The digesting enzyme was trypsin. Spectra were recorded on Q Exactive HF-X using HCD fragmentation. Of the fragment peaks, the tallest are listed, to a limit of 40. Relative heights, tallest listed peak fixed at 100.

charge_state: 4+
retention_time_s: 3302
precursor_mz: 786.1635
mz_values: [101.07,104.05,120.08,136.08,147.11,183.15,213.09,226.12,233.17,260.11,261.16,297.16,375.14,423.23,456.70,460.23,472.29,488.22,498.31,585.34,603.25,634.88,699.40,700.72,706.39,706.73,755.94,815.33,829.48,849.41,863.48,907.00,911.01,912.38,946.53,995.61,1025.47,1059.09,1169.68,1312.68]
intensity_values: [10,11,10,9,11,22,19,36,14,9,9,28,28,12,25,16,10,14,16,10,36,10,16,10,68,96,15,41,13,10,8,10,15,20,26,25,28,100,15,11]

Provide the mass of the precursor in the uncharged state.
Result 3140.625 Da; calc: (m/z − 1.00728) × 4.

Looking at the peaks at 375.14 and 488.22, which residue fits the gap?
Peak-to-peak difference 113.08; matches leucine or isoleucine (L/I), residue mass 113.08.

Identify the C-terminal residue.
K, that is, lysine.

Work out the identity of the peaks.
{"y19^2": 1059.09, "y19^3 isotope": 706.73, "y19^3": 706.39, "b7": 815.33, "internal PQ": 226.12, "b5": 603.25, "b9": 1025.47, "internal PQA": 297.16, "b3": 375.14, "y17^2": 946.53, "y9": 995.61, "internal DP": 213.09, "a4": 460.23, "y9^2": 498.31, "y13^2": 699.40, "y14^2": 755.94, "y16^2": 911.01, "y11": 1169.68, "b4": 488.22, "internal FL-CO": 233.17, "y15^2": 829.48, "internal PDPI": 423.23, "y1": 147.11, "M immonium": 104.05, "F immonium": 120.08, "y12^2": 634.88, "y11^2": 585.34, "Q immonium": 101.07, "internal FL": 261.16, "Y immonium": 136.08}

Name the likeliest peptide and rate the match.
MDQIDPDPIPQAYFLEVSSPGAERPLKK (99%)